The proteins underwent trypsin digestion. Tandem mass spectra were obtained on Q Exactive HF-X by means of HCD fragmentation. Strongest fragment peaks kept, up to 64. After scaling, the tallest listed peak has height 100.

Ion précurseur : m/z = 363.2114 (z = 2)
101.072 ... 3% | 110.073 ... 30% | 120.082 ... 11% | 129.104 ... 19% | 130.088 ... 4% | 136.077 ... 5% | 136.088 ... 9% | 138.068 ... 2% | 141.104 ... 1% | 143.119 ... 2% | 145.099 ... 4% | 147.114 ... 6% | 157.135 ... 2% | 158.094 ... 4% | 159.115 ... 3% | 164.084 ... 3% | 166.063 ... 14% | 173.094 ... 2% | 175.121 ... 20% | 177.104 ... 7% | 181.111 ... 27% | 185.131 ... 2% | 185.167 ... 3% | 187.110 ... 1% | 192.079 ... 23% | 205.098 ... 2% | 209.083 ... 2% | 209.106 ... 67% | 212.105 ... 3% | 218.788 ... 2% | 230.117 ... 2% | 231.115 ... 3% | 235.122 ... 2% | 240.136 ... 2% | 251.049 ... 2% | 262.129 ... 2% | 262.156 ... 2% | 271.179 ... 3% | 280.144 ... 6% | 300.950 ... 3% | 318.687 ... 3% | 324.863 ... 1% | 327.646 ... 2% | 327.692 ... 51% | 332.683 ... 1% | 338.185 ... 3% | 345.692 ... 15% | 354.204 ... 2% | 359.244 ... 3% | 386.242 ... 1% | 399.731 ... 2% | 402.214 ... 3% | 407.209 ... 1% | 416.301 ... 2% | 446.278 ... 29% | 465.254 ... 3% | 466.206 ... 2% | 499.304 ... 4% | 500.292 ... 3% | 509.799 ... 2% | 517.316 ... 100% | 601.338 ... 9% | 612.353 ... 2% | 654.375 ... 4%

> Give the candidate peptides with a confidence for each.
1) AHASALR | 0.98

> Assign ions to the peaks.
110.073	immonium H
157.135	AL-28 internal
158.094	y1-17
175.121	y1
181.111	a2
185.131	AL internal
209.106	b2
212.105	ASA-18 internal
230.117	ASA internal
271.179	y2-17
280.144	b3
318.687	y6-18(2+)
327.692	y6(2+)
354.204	prec-18(2+)
359.244	y3
446.278	y4
499.304	y5-18
500.292	y5-17
517.316	y5
654.375	y6

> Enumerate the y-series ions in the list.
y1, y3, y4, y5 and y6.

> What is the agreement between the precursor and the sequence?
The calculated m/z is 363.2063, so the error is +14.1 ppm.